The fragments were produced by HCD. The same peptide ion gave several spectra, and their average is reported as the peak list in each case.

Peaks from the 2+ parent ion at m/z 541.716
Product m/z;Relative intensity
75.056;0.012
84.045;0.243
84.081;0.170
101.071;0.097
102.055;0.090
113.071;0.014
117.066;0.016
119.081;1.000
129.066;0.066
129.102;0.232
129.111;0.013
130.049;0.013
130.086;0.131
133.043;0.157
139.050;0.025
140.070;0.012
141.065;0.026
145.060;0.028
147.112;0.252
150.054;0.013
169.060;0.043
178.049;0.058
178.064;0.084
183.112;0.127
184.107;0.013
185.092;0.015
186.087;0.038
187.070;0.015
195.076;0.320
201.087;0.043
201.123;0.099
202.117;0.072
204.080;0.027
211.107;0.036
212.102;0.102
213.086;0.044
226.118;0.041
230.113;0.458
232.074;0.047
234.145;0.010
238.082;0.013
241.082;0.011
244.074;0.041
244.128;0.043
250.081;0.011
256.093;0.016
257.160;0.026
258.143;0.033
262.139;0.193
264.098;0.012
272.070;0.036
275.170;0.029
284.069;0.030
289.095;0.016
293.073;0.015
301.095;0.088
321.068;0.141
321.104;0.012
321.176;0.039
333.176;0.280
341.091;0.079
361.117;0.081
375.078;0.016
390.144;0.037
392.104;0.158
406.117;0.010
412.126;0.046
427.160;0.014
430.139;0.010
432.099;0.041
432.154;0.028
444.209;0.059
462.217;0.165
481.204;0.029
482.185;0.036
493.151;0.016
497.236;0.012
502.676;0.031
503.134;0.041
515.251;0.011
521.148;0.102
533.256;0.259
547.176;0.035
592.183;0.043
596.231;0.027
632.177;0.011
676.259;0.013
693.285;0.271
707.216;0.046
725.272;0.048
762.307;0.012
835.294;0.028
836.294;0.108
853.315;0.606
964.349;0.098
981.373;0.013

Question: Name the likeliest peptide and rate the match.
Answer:
- TQC[Carbamidomethyl]C[Carbamidomethyl]AEADK | 0.99

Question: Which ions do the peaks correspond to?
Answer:
84.05  imm. E-H2O
84.08  imm. K-NH3
101.07  imm. Q
102.06  imm. E
129.10  y1-H2O
130.09  y1-NH3
133.04  imm. C(cam)
147.11  y1
187.07  internal-AD
201.09  internal-AE
202.12  a2
204.08  internal-C[Carbamidomethyl]A-CO
212.10  b2-H2O
213.09  b2-NH3
230.11  b2
232.07  internal-C[Carbamidomethyl]A
244.13  y2-H2O
262.14  y2
289.10  internal-QC[Carbamidomethyl]
293.07  internal-C[Carbamidomethyl]C[Carbamidomethyl]-CO
321.07  internal-C[Carbamidomethyl]C[Carbamidomethyl]
333.18  y3
361.12  internal-C[Carbamidomethyl]AE
390.14  b3
392.10  internal-C[Carbamidomethyl]C[Carbamidomethyl]A
427.16  y7^2+
432.15  internal-C[Carbamidomethyl]AEA
444.21  y4-H2O
462.22  y4
482.19  y8-H2O^2+
521.15  internal-C[Carbamidomethyl]C[Carbamidomethyl]AE
533.26  y5
676.26  y6-NH3
693.29  y6
836.29  y7-NH3
853.32  y7
964.35  y8-NH3
981.37  y8

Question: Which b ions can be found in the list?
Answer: b2 and b3.

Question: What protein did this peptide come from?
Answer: Albumin (Alb, P07724), residues 190 to 198.

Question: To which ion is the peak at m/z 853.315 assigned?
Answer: At m/z 853.315: y7, corresponding to the last 7 residues (CCAEADK), charge 1+.